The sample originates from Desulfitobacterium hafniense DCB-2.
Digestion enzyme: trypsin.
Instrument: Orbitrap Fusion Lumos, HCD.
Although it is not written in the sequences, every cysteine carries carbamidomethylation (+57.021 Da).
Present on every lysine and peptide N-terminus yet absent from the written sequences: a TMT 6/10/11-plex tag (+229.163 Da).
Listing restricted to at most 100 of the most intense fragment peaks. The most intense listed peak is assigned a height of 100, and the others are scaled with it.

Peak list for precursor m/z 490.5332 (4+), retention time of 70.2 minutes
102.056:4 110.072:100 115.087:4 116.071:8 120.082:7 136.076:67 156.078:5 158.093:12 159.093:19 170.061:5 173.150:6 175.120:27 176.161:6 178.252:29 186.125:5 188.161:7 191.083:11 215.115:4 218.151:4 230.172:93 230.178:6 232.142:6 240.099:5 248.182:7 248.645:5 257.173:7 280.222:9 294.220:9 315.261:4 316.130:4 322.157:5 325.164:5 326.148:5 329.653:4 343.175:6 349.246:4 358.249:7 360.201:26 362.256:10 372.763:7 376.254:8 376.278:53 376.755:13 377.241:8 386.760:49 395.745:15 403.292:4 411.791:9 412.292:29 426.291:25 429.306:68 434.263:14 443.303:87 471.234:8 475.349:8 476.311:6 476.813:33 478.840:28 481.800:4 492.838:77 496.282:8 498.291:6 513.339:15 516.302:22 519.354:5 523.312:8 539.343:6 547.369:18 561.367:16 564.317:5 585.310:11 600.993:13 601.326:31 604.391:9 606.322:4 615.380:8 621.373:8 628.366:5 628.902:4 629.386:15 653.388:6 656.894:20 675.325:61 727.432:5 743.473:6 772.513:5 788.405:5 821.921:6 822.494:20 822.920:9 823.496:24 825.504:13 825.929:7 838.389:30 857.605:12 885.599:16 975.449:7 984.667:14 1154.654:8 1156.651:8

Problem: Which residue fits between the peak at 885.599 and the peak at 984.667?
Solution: A residue mass of 99.068, that of valine (V), matches the observed gap of 99.068.

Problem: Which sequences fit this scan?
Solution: KQGIVHYWEQGR - very high

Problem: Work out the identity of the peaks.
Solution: H immonium = 110.072 | tag ion = 230.172 | b4++ = 443.303 | b5++ = 492.838 | Y immonium = 136.076 | y5 = 675.325 | b3++ = 386.760 | y6 = 838.389 | y1 = 175.120 | y3 = 360.201 | W immonium = 159.093 | b6++ = 561.367 | b4 = 885.599 | b5 = 984.667 | y1-NH3 = 158.093 | a4 = 857.605 | b1++ = 294.220 | y4-H2O = 471.234 | y7 = 975.449 | b2++ = 358.249 | y2 = 232.142 | y3-NH3 = 343.175 | b3 = 772.513 | b8-NH3++ = 727.432 | y2-NH3 = 215.115 | E immonium = 102.056 | y5-NH3++ = 329.653 | b2-H2O++ = 349.246 | WE internal = 316.130

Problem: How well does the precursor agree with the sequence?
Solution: Theory gives m/z 490.5296; the error is then +7.4 ppm.